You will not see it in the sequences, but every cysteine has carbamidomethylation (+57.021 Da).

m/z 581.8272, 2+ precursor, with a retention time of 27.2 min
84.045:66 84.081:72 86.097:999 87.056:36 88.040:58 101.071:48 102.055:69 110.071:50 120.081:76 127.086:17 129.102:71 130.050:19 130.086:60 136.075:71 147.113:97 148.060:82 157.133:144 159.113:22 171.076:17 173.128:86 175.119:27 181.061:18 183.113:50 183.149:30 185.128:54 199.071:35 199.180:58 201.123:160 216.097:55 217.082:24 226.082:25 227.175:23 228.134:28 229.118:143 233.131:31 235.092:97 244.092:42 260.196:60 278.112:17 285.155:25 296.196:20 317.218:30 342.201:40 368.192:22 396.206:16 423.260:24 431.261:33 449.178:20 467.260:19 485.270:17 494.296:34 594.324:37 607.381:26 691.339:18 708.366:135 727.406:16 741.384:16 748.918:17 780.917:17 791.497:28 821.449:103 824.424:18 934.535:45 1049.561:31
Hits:
- LDIINYNGLK 99%
Mods: none; Chemical formula: C53H87N13O16; Monoisotopic mass: 1161.6394 Da; Precursor error: +0.4 ppm; Matched intensity: 63%; Backbone bonds with an ion: 9 of 9; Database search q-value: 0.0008; Protein: UDP-N-acetylmuramoyl-tripeptide--D-alanyl-D-alanine ligase (murF, A3DE30); Protein's organism: Acetivibrio thermocellus; Residues whose order the peaks leave open: none
Assignments: 84.081: imm(K-NH3), 86.097: imm(L/I), 87.056: imm(N), 88.040: imm(D), 129.102: y1-H2O, 130.086: y1-NH3, 136.075: imm(Y), 147.113: y1, 199.180: II-CO internal, 201.123: a2, 227.175: II internal, 228.134: IN internal, 229.118: b2, 260.196: y2, 278.112: NY internal, 285.155: NGL internal, 317.218: y3, 342.201: b3, 431.261: y4, 449.178: NYNG internal, 594.324: y5, 691.339: y6-NH3, 708.366: y6, 821.449: y7, 934.535: y8, 1049.561: y9

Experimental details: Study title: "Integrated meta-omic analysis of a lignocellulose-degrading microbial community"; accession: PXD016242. Recorded for this sample: organism: SEM1b microbial consortium (Ruminiclostridium thermocellum, Coprothermobacter proteolyticus, Methanothermobacter thermautotrophicus and others); material: cells from culture; medium: spruce cellulose medium; time: 13 h. Proteins were subjected to digestion with trypsin. MS/MS on Q Exactive, fragmentation by HCD.